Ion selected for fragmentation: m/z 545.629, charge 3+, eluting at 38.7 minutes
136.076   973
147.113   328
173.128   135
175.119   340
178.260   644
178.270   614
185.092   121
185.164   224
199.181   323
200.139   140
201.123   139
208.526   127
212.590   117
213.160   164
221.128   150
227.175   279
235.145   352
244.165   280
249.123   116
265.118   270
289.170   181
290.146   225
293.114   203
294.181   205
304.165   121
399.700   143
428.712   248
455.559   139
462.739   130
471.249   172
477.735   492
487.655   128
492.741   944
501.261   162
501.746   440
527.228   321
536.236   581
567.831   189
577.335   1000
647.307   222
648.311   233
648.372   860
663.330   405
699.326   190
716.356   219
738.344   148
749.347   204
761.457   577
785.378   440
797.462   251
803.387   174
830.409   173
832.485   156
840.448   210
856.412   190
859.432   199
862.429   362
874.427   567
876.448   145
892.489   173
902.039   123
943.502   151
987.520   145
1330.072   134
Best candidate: KTTAAGGESALAPSVFK [good]
Matched intensity: 29%; Bonds covered: 7 of 16; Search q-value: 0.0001; Protein: Microtubule-associated protein (MAP2, A0A8I5R684); Precursor neutral mass: 1633.865 Da
Assignments: 577.335 y5 | 648.372 y6 | 761.457 y7 | 874.427 b10 | 785.378 b9-H2O | 147.113 y1 | 428.712 b10-H2O(2+) | 716.356 b8 | 294.181 y2 | 699.326 b8-NH3 | 856.412 b10-H2O | 289.170 y5(2+) | 803.387 b9 | 987.520 b11

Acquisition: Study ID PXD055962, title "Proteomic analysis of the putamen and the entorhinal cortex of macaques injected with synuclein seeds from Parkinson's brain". Conditions of this sample: organism: Papio (baboon). For digestion, trypsin was used. Mass spectrometer: Orbitrap Fusion Lumos. Fragmentation method: HCD.